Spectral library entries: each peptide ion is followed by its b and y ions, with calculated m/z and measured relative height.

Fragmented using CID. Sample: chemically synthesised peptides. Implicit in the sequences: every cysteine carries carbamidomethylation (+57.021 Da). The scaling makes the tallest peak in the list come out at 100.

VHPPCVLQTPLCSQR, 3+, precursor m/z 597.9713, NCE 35
<pre>
1102.567 <1> [y9]
1032.530 <20> [b9]
989.483 <18> [y8]
931.482 <16> [b8]
861.425 <36> [y7]
809.397 <13> [b14(2+)]
803.423 <17> [b7]
778.390 <17> [y13(2+)]
760.377 <100> [y6]
745.368 <4> [b13(2+)]
690.339 <17> [b6]
681.337 <2> [y11(2+)]
663.324 <11> [y5]
621.837 <7> [b11(2+)]
601.322 <1> [y10(2+)]
551.787 <14> [y9(2+)]
550.240 <21> [y4]
516.768 <64> [b9(2+)]
495.245 <29> [y8(2+)]
466.245 <53> [b8(2+)]
431.240 <31> [b4]
431.216 <31> [y7(2+)]
402.215 <16> [b7(2+)]
390.210 <8> [y3]
380.692 <70> [y6(2+)]
345.673 <7> [b6(2+)]
334.187 <4> [b3]
332.166 <3> [y5(2+)]
303.178 <5> [y2]
296.139 <3> [b5(2+)]
237.135 <45> [b2]
216.124 <1> [b4(2+)]
175.119 <2> [y1]
</pre>

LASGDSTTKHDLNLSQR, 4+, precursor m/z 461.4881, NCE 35
<pre>
1211.649 <1> [y10]
982.506 <1> [y8]
861.431 <1> [b9]
845.448 <1> [y7]
834.913 <1> [b16(2+)]
829.908 <1> [y15(2+)]
786.392 <1> [y14(2+)]
757.882 <1> [y13(2+)]
730.421 <1> [y6]
700.368 <1> [y12(2+)]
670.826 <1> [b13(2+)]
656.852 <1> [y11(2+)]
617.337 <5> [y5]
613.804 <1> [b12(2+)]
606.328 <2> [y10(2+)]
577.287 <25> [y16(3+)]
557.262 <3> [b11(2+)]
555.804 <1> [y9(2+)]
553.608 <100> [y15(3+)]
531.241 <1> [b6]
524.597 <4> [y14(3+)]
514.258 <1> [b15(3+)]
505.590 <1> [y13(3+)]
503.294 <3> [y4]
491.757 <1> [y8(2+)]
485.248 <1> [b14(3+)]
467.248 <1> [y12(3+)]
447.553 <1> [b13(3+)]
444.209 <2> [b5]
438.237 <1> [y11(3+)]
431.219 <1> [b9(2+)]
423.227 <1> [y7(2+)]
409.539 <2> [b12(3+)]
404.555 <1> [y10(3+)]
390.210 <6> [y3]
371.844 <1> [b11(3+)]
370.872 <1> [y9(3+)]
365.714 <1> [y6(2+)]
333.502 <1> [b10(3+)]
329.182 <1> [b4]
328.174 <1> [y8(3+)]
309.172 <1> [y5(2+)]
303.178 <1> [y2]
272.160 <1> [b3]
252.150 <1> [y4(2+)]
195.608 <1> [y3(2+)]
185.128 <6> [b2]
175.119 <1> [y1]
</pre>

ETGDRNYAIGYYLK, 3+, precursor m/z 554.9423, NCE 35
<pre>
1240.559 <1> [b11]
1020.474 <1> [b9]
990.529 <1> [y8]
907.390 <4> [b8]
836.353 <1> [b7]
827.466 <18> [y7]
767.388 <1> [y13(2+)]
756.429 <84> [y6]
716.865 <14> [y12(2+)]
702.315 <1> [b12(2+)]
688.354 <1> [y11(2+)]
673.290 <1> [b6]
643.345 <100> [y5]
630.840 <2> [y10(2+)]
620.783 <1> [b11(2+)]
586.324 <13> [y4]
559.247 <1> [b5]
539.252 <3> [b10(2+)]
510.741 <6> [b9(2+)]
495.768 <6> [y8(2+)]
454.199 <15> [b8(2+)]
423.260 <5> [y3]
418.680 <2> [b7(2+)]
414.237 <9> [y7(2+)]
403.146 <1> [b4]
378.718 <33> [y6(2+)]
337.149 <1> [b6(2+)]
322.176 <2> [y5(2+)]
293.665 <1> [y4(2+)]
288.119 <1> [b3]
280.127 <1> [b5(2+)]
260.197 <1> [y2]
231.098 <1> [b2]
212.134 <1> [y3(2+)]
</pre>

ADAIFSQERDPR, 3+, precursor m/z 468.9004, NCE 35
<pre>
1034.501 <1> [y8]
887.433 <1> [y7]
800.401 <1> [y6]
733.352 <2> [b7]
672.342 <1> [y5]
667.328 <4> [y11(2+)]
615.791 <1> [b11(2+)]
609.815 <25> [y10(2+)]
605.293 <8> [b6]
574.296 <20> [y9(2+)]
567.265 <26> [b10(2+)]
543.300 <1> [y4]
518.261 <100> [b5]
517.754 <100> [y8(2+)]
509.751 <1> [b9(2+)]
444.220 <10> [y7(2+)]
400.704 <31> [y6(2+)]
387.199 <2> [y3]
371.193 <10> [b4]
336.675 <6> [y5(2+)]
272.172 <43> [y2]
272.154 <43> [y4(2+)]
258.108 <7> [b3]
187.071 <5> [b2]
175.119 <2> [y1]
</pre>

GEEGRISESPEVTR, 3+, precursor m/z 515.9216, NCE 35
<pre>
1042.480 <1> [b10]
1017.521 <1> [y9]
945.427 <19> [b9]
904.437 <1> [y8]
858.395 <9> [b8]
817.405 <5> [y7]
744.868 <1> [y13(2+)]
729.353 <4> [b7]
688.362 <14> [y6]
686.323 <1> [b13(2+)]
680.347 <100> [y12(2+)]
642.321 <4> [b6]
635.799 <2> [b12(2+)]
615.826 <27> [y11(2+)]
601.330 <47> [y5]
587.315 <1> [y10(2+)]
586.265 <4> [b11(2+)]
529.237 <2> [b5]
509.264 <1> [y9(2+)]
504.278 <32> [y4]
473.217 <31> [b9(2+)]
452.722 <2> [y8(2+)]
429.701 <11> [b8(2+)]
409.206 <1> [y7(2+)]
375.235 <9> [y3]
373.135 <1> [b4]
365.180 <4> [b7(2+)]
344.685 <20> [y6(2+)]
321.664 <1> [b6(2+)]
316.114 <2> [b3]
301.169 <51> [y5(2+)]
276.167 <3> [y2]
265.122 <1> [b5(2+)]
252.642 <1> [y4(2+)]
188.121 <1> [y3(2+)]
187.071 <11> [b2]
175.119 <1> [y1]
</pre>

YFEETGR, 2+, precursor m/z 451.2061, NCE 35
<pre>
738.342 <8> [y6]
727.293 <1> [b6]
670.272 <1> [b5]
591.273 <100> [y5]
569.224 <3> [b4]
462.231 <16> [y4]
440.182 <8> [b3]
369.674 <2> [y6(2+)]
333.188 <7> [y3]
311.139 <40> [b2]
296.140 <1> [y5(2+)]
232.140 <3> [y2]
175.119 <1> [y1]
</pre>

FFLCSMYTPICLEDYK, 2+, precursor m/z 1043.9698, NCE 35
<pre>
1940.827 <2> [b15]
1792.795 <2> [y14]
1777.763 <4> [b14]
1679.711 <9> [y13]
1662.736 <5> [b13]
1533.694 <3> [b12]
1519.681 <22> [y12]
1432.649 <18> [y11]
1420.610 <2> [b11]
1301.608 <71> [y10]
1260.579 <8> [b10]
1147.495 <1> [b9]
1138.545 <100> [y9]
1050.442 <3> [b8]
1037.497 <16> [y8]
970.436 <1> [y15(2+)]
949.395 <20> [b7]
940.444 <4> [y7]
896.901 <5> [y14(2+)]
840.359 <14> [y13(2+)]
827.360 <32> [y6]
786.331 <12> [b6]
760.344 <2> [y12(2+)]
667.330 <9> [y5]
655.291 <4> [b5]
651.308 <1> [y10(2+)]
568.259 <5> [b4]
554.246 <9> [y4]
519.252 <1> [y8(2+)]
425.203 <8> [y3]
408.228 <4> [b3]
310.176 <3> [y2]
295.144 <1> [b2]
</pre>